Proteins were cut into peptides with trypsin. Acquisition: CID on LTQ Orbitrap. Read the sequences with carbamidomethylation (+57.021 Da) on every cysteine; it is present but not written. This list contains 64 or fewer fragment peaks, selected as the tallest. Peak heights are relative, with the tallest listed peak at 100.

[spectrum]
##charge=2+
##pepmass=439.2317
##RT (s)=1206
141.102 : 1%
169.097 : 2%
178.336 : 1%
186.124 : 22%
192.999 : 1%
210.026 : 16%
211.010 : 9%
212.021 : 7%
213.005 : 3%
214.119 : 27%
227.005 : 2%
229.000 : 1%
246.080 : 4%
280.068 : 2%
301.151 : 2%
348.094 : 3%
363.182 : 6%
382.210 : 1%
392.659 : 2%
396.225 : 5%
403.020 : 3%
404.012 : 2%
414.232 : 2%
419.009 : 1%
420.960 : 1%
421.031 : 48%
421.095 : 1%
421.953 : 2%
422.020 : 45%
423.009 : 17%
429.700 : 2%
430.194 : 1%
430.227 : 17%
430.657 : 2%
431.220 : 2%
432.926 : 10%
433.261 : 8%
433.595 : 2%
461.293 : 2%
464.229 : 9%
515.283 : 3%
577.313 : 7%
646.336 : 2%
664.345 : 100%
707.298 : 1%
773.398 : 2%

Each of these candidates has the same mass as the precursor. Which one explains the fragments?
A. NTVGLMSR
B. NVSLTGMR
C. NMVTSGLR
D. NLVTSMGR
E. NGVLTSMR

NVSLTGMR, option B.

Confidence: very high, 99%
Marked peaks: y6 664.345, b2 214.119, a2 186.124, parent-H2O²⁺ 430.227, y4 464.229, y5 577.313, y3 363.182, b4-H2O 396.225, b5 515.283, b4 414.232, y6-H2O 646.336, b3 301.151, y7²⁺ 382.210